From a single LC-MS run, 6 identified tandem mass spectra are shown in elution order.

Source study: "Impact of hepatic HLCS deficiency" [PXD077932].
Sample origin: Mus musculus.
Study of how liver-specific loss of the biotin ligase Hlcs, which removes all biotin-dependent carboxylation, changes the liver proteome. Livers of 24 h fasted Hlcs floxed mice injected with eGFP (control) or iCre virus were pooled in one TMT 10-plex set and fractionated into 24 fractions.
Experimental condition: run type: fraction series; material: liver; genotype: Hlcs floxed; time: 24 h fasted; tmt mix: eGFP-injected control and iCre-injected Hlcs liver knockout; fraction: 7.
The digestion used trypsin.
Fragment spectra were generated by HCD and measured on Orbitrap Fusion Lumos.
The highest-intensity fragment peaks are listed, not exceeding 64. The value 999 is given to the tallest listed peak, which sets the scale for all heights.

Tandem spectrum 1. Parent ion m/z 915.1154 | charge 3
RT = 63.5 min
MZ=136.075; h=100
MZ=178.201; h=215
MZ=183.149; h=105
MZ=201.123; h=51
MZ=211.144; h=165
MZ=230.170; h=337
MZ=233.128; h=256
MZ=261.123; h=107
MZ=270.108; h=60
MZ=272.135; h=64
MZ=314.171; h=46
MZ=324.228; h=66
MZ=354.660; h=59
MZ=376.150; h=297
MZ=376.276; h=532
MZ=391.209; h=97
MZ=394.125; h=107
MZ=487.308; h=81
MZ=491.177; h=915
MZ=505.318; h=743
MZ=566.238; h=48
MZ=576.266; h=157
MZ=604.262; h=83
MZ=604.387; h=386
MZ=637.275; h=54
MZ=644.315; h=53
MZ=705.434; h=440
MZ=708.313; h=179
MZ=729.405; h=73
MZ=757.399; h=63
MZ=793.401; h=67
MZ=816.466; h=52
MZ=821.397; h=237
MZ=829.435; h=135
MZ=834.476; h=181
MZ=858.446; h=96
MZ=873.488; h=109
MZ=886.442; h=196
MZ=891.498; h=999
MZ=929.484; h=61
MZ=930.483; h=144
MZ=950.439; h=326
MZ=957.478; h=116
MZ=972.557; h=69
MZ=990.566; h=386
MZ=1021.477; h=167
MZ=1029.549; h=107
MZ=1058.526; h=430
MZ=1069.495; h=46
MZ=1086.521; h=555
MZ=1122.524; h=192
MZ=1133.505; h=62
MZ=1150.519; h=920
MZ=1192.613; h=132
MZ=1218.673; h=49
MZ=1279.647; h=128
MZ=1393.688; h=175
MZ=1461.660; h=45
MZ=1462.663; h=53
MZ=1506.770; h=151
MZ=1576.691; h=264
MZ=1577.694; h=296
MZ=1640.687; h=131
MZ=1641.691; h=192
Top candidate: RDFM[Oxidation]AALEAEPYDDIVGETVEK[TMT6plex] (secure)
Theoretical neutral mass: 2742.3261 Da
Bonds covered: 17 of 21
Annotated peaks:
MZ=136.075; h=100; annotation=imm Y
MZ=178.201; h=215; annotation=?
MZ=183.149; h=105; annotation=?
MZ=201.123; h=51; annotation=TV internal
MZ=211.144; h=165; annotation=?
MZ=230.170; h=337; annotation=intact tag
MZ=233.128; h=256; annotation=PY-CO internal
MZ=261.123; h=107; annotation=PY internal
MZ=270.108; h=60; annotation=?
MZ=272.135; h=64; annotation=b2
MZ=314.171; h=46; annotation=ALE internal
MZ=324.228; h=66; annotation=?
MZ=354.660; h=59; annotation=b6²⁺
MZ=376.150; h=297; annotation=PYD internal
MZ=376.276; h=532; annotation=y1
MZ=391.209; h=97; annotation=a3
MZ=394.125; h=107; annotation=YDD internal
MZ=487.308; h=81; annotation=y2-H2O
MZ=491.177; h=915; annotation=PYDD internal
MZ=505.318; h=743; annotation=y2
MZ=566.238; h=48; annotation=b4
MZ=576.266; h=157; annotation=?
MZ=604.262; h=83; annotation=PYDDI internal
MZ=604.387; h=386; annotation=y3
MZ=637.275; h=54; annotation=b5
MZ=644.315; h=53; annotation=b6-CH4SO
MZ=705.434; h=440; annotation=y4
MZ=708.313; h=179; annotation=b6
MZ=729.405; h=73; annotation=?
MZ=757.399; h=63; annotation=b7-CH4SO
MZ=793.401; h=67; annotation=a7
MZ=816.466; h=52; annotation=y5-H2O
MZ=821.397; h=237; annotation=b7
MZ=829.435; h=135; annotation=?
MZ=834.476; h=181; annotation=y5
MZ=858.446; h=96; annotation=?
MZ=873.488; h=109; annotation=y6-H2O
MZ=886.442; h=196; annotation=b8-CH4SO
MZ=891.498; h=999; annotation=y6
MZ=929.484; h=61; annotation=?
MZ=930.483; h=144; annotation=?
MZ=950.439; h=326; annotation=b8
MZ=957.478; h=116; annotation=b9-CH4SO
MZ=972.557; h=69; annotation=y7-H2O
MZ=990.566; h=386; annotation=y7
MZ=1021.477; h=167; annotation=b9
MZ=1029.549; h=107; annotation=?
MZ=1058.526; h=430; annotation=?
MZ=1069.495; h=46; annotation=?
MZ=1086.521; h=555; annotation=b10-CH4SO
MZ=1122.524; h=192; annotation=a10
MZ=1133.505; h=62; annotation=?
MZ=1150.519; h=920; annotation=b10
MZ=1192.613; h=132; annotation=?
MZ=1218.673; h=49; annotation=y9
MZ=1279.647; h=128; annotation=?
MZ=1393.688; h=175; annotation=?
MZ=1461.660; h=45; annotation=b13-CH4SO
MZ=1462.663; h=53; annotation=b13-CH4SO isotope
MZ=1506.770; h=151; annotation=?
MZ=1576.691; h=264; annotation=b14-CH4SO
MZ=1577.694; h=296; annotation=b14-CH4SO isotope
MZ=1640.687; h=131; annotation=b14
MZ=1641.691; h=192; annotation=b14 isotope

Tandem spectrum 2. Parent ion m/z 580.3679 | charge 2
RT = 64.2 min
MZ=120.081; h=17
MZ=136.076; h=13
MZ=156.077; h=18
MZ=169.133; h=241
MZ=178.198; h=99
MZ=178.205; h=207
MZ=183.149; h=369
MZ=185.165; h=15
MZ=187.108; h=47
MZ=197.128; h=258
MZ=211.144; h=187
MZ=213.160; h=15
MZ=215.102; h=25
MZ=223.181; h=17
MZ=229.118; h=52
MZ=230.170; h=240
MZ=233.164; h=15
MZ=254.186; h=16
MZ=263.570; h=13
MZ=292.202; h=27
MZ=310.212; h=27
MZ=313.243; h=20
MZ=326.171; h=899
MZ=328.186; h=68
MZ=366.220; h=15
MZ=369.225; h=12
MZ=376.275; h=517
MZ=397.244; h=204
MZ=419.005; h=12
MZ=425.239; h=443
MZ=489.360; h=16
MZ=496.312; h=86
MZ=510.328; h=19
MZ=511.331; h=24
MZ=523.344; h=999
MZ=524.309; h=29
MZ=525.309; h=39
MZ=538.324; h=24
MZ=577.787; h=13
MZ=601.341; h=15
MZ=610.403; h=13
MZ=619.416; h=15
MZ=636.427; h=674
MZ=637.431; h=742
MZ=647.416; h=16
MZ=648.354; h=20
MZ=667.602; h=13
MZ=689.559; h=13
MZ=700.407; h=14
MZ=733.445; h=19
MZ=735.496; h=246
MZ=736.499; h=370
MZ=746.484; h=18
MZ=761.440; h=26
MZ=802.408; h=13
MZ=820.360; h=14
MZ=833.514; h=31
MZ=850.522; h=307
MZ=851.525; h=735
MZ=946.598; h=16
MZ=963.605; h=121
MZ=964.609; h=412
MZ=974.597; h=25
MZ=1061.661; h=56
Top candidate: VPLDVIFK[TMT6plex] (secure)
Theoretical neutral mass: 1158.7215 Da
Bonds covered: 6 of 7
Annotated peaks:
MZ=120.081; h=17; annotation=imm F
MZ=136.076; h=13; annotation=?
MZ=156.077; h=18; annotation=?
MZ=169.133; h=241; annotation=a2
MZ=178.198; h=99; annotation=?
MZ=178.205; h=207; annotation=?
MZ=183.149; h=369; annotation=PL-CO internal
MZ=185.165; h=15; annotation=VI-CO internal
MZ=187.108; h=47; annotation=DV-CO internal
MZ=197.128; h=258; annotation=b2
MZ=211.144; h=187; annotation=PL internal
MZ=213.160; h=15; annotation=VI internal
MZ=215.102; h=25; annotation=DV internal
MZ=223.181; h=17; annotation=?
MZ=229.118; h=52; annotation=LD internal
MZ=230.170; h=240; annotation=intact tag
MZ=233.164; h=15; annotation=?
MZ=254.186; h=16; annotation=?
MZ=263.570; h=13; annotation=?
MZ=292.202; h=27; annotation=b3-H2O
MZ=310.212; h=27; annotation=b3
MZ=313.243; h=20; annotation=?
MZ=326.171; h=899; annotation=PLD internal
MZ=328.186; h=68; annotation=LDV internal
MZ=366.220; h=15; annotation=?
MZ=369.225; h=12; annotation=?
MZ=376.275; h=517; annotation=y1
MZ=397.244; h=204; annotation=a4
MZ=419.005; h=12; annotation=?
MZ=425.239; h=443; annotation=b4
MZ=489.360; h=16; annotation=?
MZ=496.312; h=86; annotation=a5
MZ=510.328; h=19; annotation=?
MZ=511.331; h=24; annotation=?
MZ=523.344; h=999; annotation=y2
MZ=524.309; h=29; annotation=b5
MZ=525.309; h=39; annotation=?
MZ=538.324; h=24; annotation=PLDVI internal
MZ=577.787; h=13; annotation=?
MZ=601.341; h=15; annotation=?
MZ=610.403; h=13; annotation=?
MZ=619.416; h=15; annotation=?
MZ=636.427; h=674; annotation=y3
MZ=637.431; h=742; annotation=?
MZ=647.416; h=16; annotation=?
MZ=648.354; h=20; annotation=?
MZ=667.602; h=13; annotation=?
MZ=689.559; h=13; annotation=?
MZ=700.407; h=14; annotation=?
MZ=733.445; h=19; annotation=?
MZ=735.496; h=246; annotation=y4
MZ=736.499; h=370; annotation=?
MZ=746.484; h=18; annotation=?
MZ=761.440; h=26; annotation=?
MZ=802.408; h=13; annotation=?
MZ=820.360; h=14; annotation=?
MZ=833.514; h=31; annotation=?
MZ=850.522; h=307; annotation=y5
MZ=851.525; h=735; annotation=?
MZ=946.598; h=16; annotation=?
MZ=963.605; h=121; annotation=y6
MZ=964.609; h=412; annotation=?
MZ=974.597; h=25; annotation=?
MZ=1061.661; h=56; annotation=?

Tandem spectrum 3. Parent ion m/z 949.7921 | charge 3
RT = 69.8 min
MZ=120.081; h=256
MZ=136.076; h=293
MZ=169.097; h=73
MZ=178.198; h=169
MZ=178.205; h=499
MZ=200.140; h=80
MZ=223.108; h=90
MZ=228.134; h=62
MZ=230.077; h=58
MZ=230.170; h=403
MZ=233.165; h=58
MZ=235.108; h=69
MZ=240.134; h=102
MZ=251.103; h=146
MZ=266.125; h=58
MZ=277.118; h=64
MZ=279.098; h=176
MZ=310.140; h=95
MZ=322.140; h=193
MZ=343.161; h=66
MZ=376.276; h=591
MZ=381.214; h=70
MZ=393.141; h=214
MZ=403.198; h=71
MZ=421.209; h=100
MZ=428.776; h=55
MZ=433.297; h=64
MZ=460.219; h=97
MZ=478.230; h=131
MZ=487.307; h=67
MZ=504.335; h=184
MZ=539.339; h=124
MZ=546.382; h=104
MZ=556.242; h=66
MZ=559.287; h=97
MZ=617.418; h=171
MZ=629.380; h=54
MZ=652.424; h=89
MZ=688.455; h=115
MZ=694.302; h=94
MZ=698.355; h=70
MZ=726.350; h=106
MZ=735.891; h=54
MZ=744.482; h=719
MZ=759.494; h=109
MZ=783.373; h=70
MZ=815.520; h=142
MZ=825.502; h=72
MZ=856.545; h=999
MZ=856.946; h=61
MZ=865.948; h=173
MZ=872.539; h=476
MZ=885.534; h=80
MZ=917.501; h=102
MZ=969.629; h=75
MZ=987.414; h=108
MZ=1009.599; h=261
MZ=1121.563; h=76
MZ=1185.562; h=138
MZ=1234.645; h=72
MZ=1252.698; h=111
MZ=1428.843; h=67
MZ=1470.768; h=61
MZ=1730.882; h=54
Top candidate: YDNLFETSFPYSMGWHGAPTGLK[TMT6plex] (secure)
Theoretical neutral mass: 2846.3577 Da
Bonds covered: 11 of 22
Annotated peaks:
MZ=120.081; h=256; annotation=imm F
MZ=136.076; h=293; annotation=imm Y
MZ=169.097; h=73; annotation=?
MZ=178.198; h=169; annotation=?
MZ=178.205; h=499; annotation=?
MZ=200.140; h=80; annotation=?
MZ=223.108; h=90; annotation=?
MZ=228.134; h=62; annotation=?
MZ=230.077; h=58; annotation=?
MZ=230.170; h=403; annotation=intact tag
MZ=233.165; h=58; annotation=?
MZ=235.108; h=69; annotation=?
MZ=240.134; h=102; annotation=?
MZ=251.103; h=146; annotation=a2
MZ=266.125; h=58; annotation=HGA internal
MZ=277.118; h=64; annotation=?
MZ=279.098; h=176; annotation=b2
MZ=310.140; h=95; annotation=?
MZ=322.140; h=193; annotation=?
MZ=343.161; h=66; annotation=DNL internal
MZ=376.276; h=591; annotation=y1
MZ=381.214; h=70; annotation=?
MZ=393.141; h=214; annotation=b3
MZ=403.198; h=71; annotation=?
MZ=421.209; h=100; annotation=?
MZ=428.776; h=55; annotation=?
MZ=433.297; h=64; annotation=?
MZ=460.219; h=97; annotation=?
MZ=478.230; h=131; annotation=?
MZ=487.307; h=67; annotation=?
MZ=504.335; h=184; annotation=?
MZ=539.339; h=124; annotation=?
MZ=546.382; h=104; annotation=y3
MZ=556.242; h=66; annotation=?
MZ=559.287; h=97; annotation=?
MZ=617.418; h=171; annotation=?
MZ=629.380; h=54; annotation=?
MZ=652.424; h=89; annotation=?
MZ=688.455; h=115; annotation=?
MZ=694.302; h=94; annotation=?
MZ=698.355; h=70; annotation=?
MZ=726.350; h=106; annotation=?
MZ=735.891; h=54; annotation=y12²⁺
MZ=744.482; h=719; annotation=y5
MZ=759.494; h=109; annotation=?
MZ=783.373; h=70; annotation=?
MZ=815.520; h=142; annotation=y6
MZ=825.502; h=72; annotation=?
MZ=856.545; h=999; annotation=?
MZ=856.946; h=61; annotation=y14-H2O²⁺
MZ=865.948; h=173; annotation=y14²⁺
MZ=872.539; h=476; annotation=y7
MZ=885.534; h=80; annotation=?
MZ=917.501; h=102; annotation=?
MZ=969.629; h=75; annotation=?
MZ=987.414; h=108; annotation=?
MZ=1009.599; h=261; annotation=y8
MZ=1121.563; h=76; annotation=?
MZ=1185.562; h=138; annotation=?
MZ=1234.645; h=72; annotation=?
MZ=1252.698; h=111; annotation=y10
MZ=1428.843; h=67; annotation=?
MZ=1470.768; h=61; annotation=y12
MZ=1730.882; h=54; annotation=y14

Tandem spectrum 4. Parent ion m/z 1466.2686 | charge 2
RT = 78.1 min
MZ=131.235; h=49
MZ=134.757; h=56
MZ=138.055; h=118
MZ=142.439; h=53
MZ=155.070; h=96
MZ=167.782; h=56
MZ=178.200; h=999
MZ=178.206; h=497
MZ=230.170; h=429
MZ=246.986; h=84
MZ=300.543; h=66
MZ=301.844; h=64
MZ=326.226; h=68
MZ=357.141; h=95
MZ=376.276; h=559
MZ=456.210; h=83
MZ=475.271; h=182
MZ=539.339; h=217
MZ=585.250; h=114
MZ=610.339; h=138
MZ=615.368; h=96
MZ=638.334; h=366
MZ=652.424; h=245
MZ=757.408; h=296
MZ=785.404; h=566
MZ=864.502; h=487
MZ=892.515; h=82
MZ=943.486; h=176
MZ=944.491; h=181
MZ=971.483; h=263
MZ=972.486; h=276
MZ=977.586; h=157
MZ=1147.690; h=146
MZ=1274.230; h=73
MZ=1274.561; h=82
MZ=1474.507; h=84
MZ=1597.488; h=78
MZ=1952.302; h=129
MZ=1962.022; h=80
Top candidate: [TMT6plex]-SGTYFWPGSDVEIDGILPDIYK[TMT6plex] selected as M+1 (probable)
Theoretical neutral mass: 2929.5155 Da
Bonds covered: 10 of 21
Annotated peaks:
MZ=131.235; h=49; annotation=?
MZ=134.757; h=56; annotation=?
MZ=138.055; h=118; annotation=?
MZ=142.439; h=53; annotation=?
MZ=155.070; h=96; annotation=?
MZ=167.782; h=56; annotation=?
MZ=178.200; h=999; annotation=?
MZ=178.206; h=497; annotation=?
MZ=230.170; h=429; annotation=intact tag
MZ=246.986; h=84; annotation=?
MZ=300.543; h=66; annotation=?
MZ=301.844; h=64; annotation=?
MZ=326.226; h=68; annotation=?
MZ=357.141; h=95; annotation=PGSD internal
MZ=376.276; h=559; annotation=y1
MZ=456.210; h=83; annotation=PGSDV internal
MZ=475.271; h=182; annotation=b3
MZ=539.339; h=217; annotation=y2
MZ=585.250; h=114; annotation=PGSDVE internal
MZ=610.339; h=138; annotation=a4
MZ=615.368; h=96; annotation=?
MZ=638.334; h=366; annotation=b4
MZ=652.424; h=245; annotation=y3
MZ=757.408; h=296; annotation=a5
MZ=785.404; h=566; annotation=b5
MZ=864.502; h=487; annotation=y5
MZ=892.515; h=82; annotation=?
MZ=943.486; h=176; annotation=a6
MZ=944.491; h=181; annotation=a6 isotope
MZ=971.483; h=263; annotation=b6
MZ=972.486; h=276; annotation=b6 isotope
MZ=977.586; h=157; annotation=y6
MZ=1147.690; h=146; annotation=y8
MZ=1274.230; h=73; annotation=?
MZ=1274.561; h=82; annotation=?
MZ=1474.507; h=84; annotation=?
MZ=1597.488; h=78; annotation=?
MZ=1952.302; h=129; annotation=?
MZ=1962.022; h=80; annotation=?

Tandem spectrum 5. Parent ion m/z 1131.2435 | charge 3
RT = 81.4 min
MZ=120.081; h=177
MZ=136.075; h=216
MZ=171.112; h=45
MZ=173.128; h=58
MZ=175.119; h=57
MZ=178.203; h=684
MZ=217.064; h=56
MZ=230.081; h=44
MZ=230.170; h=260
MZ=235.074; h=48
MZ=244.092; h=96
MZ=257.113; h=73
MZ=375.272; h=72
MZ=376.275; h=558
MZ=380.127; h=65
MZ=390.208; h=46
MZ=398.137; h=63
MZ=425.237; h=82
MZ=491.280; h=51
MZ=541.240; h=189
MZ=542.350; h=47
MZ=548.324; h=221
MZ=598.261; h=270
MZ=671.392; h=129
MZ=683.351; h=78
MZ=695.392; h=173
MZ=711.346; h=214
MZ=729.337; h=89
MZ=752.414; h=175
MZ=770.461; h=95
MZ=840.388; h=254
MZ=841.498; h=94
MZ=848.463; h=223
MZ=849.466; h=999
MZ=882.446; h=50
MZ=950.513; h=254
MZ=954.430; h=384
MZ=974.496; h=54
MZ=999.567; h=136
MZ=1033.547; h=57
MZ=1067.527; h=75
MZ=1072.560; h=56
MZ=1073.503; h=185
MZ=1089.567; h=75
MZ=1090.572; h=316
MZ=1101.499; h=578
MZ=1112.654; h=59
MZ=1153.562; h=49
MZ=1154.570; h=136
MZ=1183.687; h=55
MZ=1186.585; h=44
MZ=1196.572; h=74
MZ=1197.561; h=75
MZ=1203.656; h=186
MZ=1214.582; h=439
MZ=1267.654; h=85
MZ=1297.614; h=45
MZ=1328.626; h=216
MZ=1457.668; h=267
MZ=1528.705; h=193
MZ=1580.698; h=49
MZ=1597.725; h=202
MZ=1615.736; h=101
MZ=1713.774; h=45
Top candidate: [TMT6plex]-AIQEVATGIAFLGITDEATEGQFM[Oxidation]YVTGGR selected as M+1 (probable)
Theoretical neutral mass: 3389.7016 Da
Bonds covered: 9 of 29
Annotated peaks:
MZ=120.081; h=177; annotation=imm F
MZ=136.075; h=216; annotation=imm Y
MZ=171.112; h=45; annotation=?
MZ=173.128; h=58; annotation=?
MZ=175.119; h=57; annotation=y1
MZ=178.203; h=684; annotation=?
MZ=217.064; h=56; annotation=?
MZ=230.081; h=44; annotation=?
MZ=230.170; h=260; annotation=intact tag
MZ=235.074; h=48; annotation=?
MZ=244.092; h=96; annotation=?
MZ=257.113; h=73; annotation=?
MZ=375.272; h=72; annotation=?
MZ=376.275; h=558; annotation=?
MZ=380.127; h=65; annotation=?
MZ=390.208; h=46; annotation=y4
MZ=398.137; h=63; annotation=?
MZ=425.237; h=82; annotation=?
MZ=491.280; h=51; annotation=?
MZ=541.240; h=189; annotation=?
MZ=542.350; h=47; annotation=b3
MZ=548.324; h=221; annotation=?
MZ=598.261; h=270; annotation=?
MZ=671.392; h=129; annotation=b4
MZ=683.351; h=78; annotation=?
MZ=695.392; h=173; annotation=?
MZ=711.346; h=214; annotation=?
MZ=729.337; h=89; annotation=?
MZ=752.414; h=175; annotation=?
MZ=770.461; h=95; annotation=b5
MZ=840.388; h=254; annotation=?
MZ=841.498; h=94; annotation=b6
MZ=848.463; h=223; annotation=?
MZ=849.466; h=999; annotation=?
MZ=882.446; h=50; annotation=y8-CH4SO
MZ=950.513; h=254; annotation=?
MZ=954.430; h=384; annotation=?
MZ=974.496; h=54; annotation=?
MZ=999.567; h=136; annotation=b8
MZ=1033.547; h=57; annotation=?
MZ=1067.527; h=75; annotation=y10-CH4SO
MZ=1072.560; h=56; annotation=?
MZ=1073.503; h=185; annotation=?
MZ=1089.567; h=75; annotation=?
MZ=1090.572; h=316; annotation=?
MZ=1101.499; h=578; annotation=?
MZ=1112.654; h=59; annotation=b9
MZ=1153.562; h=49; annotation=?
MZ=1154.570; h=136; annotation=?
MZ=1183.687; h=55; annotation=b10
MZ=1186.585; h=44; annotation=?
MZ=1196.572; h=74; annotation=y22²⁺
MZ=1197.561; h=75; annotation=?
MZ=1203.656; h=186; annotation=?
MZ=1214.582; h=439; annotation=?
MZ=1267.654; h=85; annotation=?
MZ=1297.614; h=45; annotation=y12-CH4SO
MZ=1328.626; h=216; annotation=?
MZ=1457.668; h=267; annotation=?
MZ=1528.705; h=193; annotation=?
MZ=1580.698; h=49; annotation=?
MZ=1597.725; h=202; annotation=?
MZ=1615.736; h=101; annotation=?
MZ=1713.774; h=45; annotation=y16-CH4SO

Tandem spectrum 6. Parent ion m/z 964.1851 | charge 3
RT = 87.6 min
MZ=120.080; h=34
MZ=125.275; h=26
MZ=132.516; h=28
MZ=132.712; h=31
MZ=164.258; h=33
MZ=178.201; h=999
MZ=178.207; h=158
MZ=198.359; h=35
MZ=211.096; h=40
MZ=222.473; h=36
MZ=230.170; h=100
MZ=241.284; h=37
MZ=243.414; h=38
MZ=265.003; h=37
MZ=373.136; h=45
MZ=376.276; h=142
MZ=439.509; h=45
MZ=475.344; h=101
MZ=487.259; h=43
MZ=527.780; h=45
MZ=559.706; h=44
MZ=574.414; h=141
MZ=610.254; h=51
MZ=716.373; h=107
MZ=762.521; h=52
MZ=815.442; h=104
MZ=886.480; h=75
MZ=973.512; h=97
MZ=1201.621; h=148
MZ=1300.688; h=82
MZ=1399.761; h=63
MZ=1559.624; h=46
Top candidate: [TMT6plex]-NWWVASIDVVENEEASASVVVK[TMT6plex] selected as M+1 (probable)
Theoretical neutral mass: 2888.5326 Da
Bonds covered: 10 of 21
Annotated peaks:
MZ=120.080; h=34; annotation=?
MZ=125.275; h=26; annotation=?
MZ=132.516; h=28; annotation=?
MZ=132.712; h=31; annotation=?
MZ=164.258; h=33; annotation=?
MZ=178.201; h=999; annotation=?
MZ=178.207; h=158; annotation=?
MZ=198.359; h=35; annotation=?
MZ=211.096; h=40; annotation=?
MZ=222.473; h=36; annotation=?
MZ=230.170; h=100; annotation=intact tag
MZ=241.284; h=37; annotation=?
MZ=243.414; h=38; annotation=?
MZ=265.003; h=37; annotation=?
MZ=373.136; h=45; annotation=ENE internal
MZ=376.276; h=142; annotation=y1
MZ=439.509; h=45; annotation=?
MZ=475.344; h=101; annotation=y2
MZ=487.259; h=43; annotation=?
MZ=527.780; h=45; annotation=?
MZ=559.706; h=44; annotation=?
MZ=574.414; h=141; annotation=y3
MZ=610.254; h=51; annotation=?
MZ=716.373; h=107; annotation=b3
MZ=762.521; h=52; annotation=?
MZ=815.442; h=104; annotation=b4
MZ=886.480; h=75; annotation=b5
MZ=973.512; h=97; annotation=b6
MZ=1201.621; h=148; annotation=b8
MZ=1300.688; h=82; annotation=b9
MZ=1399.761; h=63; annotation=b10
MZ=1559.624; h=46; annotation=?